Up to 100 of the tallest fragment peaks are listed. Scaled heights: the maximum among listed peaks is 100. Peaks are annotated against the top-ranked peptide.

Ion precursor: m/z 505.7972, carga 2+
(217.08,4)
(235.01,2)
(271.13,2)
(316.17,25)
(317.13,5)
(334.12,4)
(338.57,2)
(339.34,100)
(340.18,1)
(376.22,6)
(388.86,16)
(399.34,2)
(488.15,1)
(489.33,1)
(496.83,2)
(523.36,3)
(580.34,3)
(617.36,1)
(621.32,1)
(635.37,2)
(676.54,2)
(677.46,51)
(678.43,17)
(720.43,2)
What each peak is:
376.22	y1 +K(tmt)
523.36	y2 +F
580.34	y3 +G
677.46	y4 +P
339.34	y4++
388.86	y5++ +V
235.01	b2 +FS
334.12	b3 +V
635.37	b6 +PGF
217.08	b2-H2O
316.17	b3-H2O
496.83	p-H2O++
678.43	y4 13C
Possible peptides:
  FSVPGFK(tmt) 99%
PTMs: a TMT 6/10/11-plex tag on K7 | Molecular formula: C47[13C]4H76N9[15N]O11 | Monoisotopic mass: 1009.5800 Da | Mass error: -0.1 ppm | Backbone bonds with an ion: 5 of 6 | Species: Homo sapiens | Neutral mass: 1009.580 Da | Order not fixed by the main ion series: F1-S2

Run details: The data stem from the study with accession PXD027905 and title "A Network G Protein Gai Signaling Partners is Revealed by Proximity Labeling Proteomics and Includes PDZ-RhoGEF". The sample comes from Homo sapiens. Enzyme used for proteolysis: trypsin. Precursors were fragmented using CID; instrument: Orbitrap Fusion. MS2 resolution: low (0.5 m/z tolerance).